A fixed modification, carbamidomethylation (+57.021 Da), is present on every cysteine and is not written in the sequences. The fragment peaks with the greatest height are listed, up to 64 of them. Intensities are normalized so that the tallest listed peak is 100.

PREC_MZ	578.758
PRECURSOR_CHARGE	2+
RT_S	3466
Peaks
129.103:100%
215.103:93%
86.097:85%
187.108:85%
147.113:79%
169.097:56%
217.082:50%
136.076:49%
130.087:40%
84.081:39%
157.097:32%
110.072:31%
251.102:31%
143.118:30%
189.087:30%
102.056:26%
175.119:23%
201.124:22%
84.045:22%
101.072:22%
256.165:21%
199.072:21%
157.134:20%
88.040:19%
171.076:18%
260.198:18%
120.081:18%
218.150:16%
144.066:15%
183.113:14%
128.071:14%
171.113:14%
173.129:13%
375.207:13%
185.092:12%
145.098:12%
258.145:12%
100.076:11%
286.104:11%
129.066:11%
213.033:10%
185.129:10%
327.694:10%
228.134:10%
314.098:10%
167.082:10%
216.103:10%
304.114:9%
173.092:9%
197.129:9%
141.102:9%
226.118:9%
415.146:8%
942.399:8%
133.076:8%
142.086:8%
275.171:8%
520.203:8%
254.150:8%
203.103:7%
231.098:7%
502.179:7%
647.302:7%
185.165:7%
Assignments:
| m/z | ion |
|---|---|
| 147.11 | y1 +K |
| 260.20 | y2 +L |
| 942.40 | y8 |
| 215.10 | b2 +VD |
| 129.10 | y1-H2O |
| 130.09 | y1-NH3 |
| 187.11 | a2 |
| 286.10 | internal DTS-H2O |
| 304.11 | internal DTS |
| 84.08 | imm. K-NH3 |
| 86.10 | imm. L/I |
| 88.04 | imm. D |
Likeliest peptide: VDTDTSDM[Dioxidation]LK, probability 25% / other, probability 75%

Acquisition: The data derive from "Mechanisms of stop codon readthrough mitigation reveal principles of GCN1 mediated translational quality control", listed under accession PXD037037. Species listed for the study: Caenorhabditis elegans and Homo sapiens. Worm lysates were used for GFP-Trap or UV-crosslinked biotinylated-probe mRNA pull-down. Bound proteins were digested on-bead with the iST kit (trypsin) and measured label-free on a Q Exactive HF. Proteolysis: trypsin. Fragmentation by HCD; spectra measured on Q Exactive HF.